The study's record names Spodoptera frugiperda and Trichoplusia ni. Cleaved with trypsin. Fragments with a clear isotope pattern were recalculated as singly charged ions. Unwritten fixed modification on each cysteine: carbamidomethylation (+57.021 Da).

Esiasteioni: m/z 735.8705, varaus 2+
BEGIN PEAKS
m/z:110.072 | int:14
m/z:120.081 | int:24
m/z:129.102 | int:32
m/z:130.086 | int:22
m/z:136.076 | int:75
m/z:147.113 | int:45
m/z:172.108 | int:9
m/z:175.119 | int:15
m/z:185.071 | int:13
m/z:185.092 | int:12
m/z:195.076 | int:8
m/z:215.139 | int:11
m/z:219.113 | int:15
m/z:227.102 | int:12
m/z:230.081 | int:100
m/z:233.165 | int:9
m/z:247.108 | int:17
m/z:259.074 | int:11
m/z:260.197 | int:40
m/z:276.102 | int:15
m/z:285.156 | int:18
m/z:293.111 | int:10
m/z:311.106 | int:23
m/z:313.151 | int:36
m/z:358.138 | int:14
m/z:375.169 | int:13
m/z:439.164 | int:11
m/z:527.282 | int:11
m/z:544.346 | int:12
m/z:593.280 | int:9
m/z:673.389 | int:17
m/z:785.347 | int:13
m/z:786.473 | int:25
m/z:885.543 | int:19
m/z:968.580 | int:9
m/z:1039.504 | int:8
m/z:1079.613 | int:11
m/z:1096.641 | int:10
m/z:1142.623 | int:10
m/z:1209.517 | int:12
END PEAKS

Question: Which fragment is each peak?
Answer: 147.113 y1 +K | 260.197 y2 +I | 544.346 y5 +NAV | 673.389 y6 +E | 786.473 y7 +I | 885.543 y8 +V | 311.106 b2 +YM[+15.9949] | 439.164 b3 +Q | 129.102 y1-H2O | 130.086 y1-NH3 | 968.580 y9-CH4SO | 1096.641 y10-CH4SO | 1142.623 y10-H2O | 247.108 b2-CH4SO | 375.169 b3-CH4SO | 285.156 int. NAV | 136.076 imm Y

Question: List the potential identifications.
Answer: YM[+15.9949]QM[+15.9949]VIENAVIK [almost certain]

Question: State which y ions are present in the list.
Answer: y1, y2, y5, y6, y7 and y8.

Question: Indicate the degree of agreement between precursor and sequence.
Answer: Computed m/z 735.8702, giving +0.4 ppm error.

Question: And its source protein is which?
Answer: SFRICE_002659 (SFRICE_002659, A0A2H1W5M2, Spodoptera frugiperda), residues 731 to 742 (not unique: other genes encoding it, 1).

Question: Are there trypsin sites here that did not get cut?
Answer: There are none.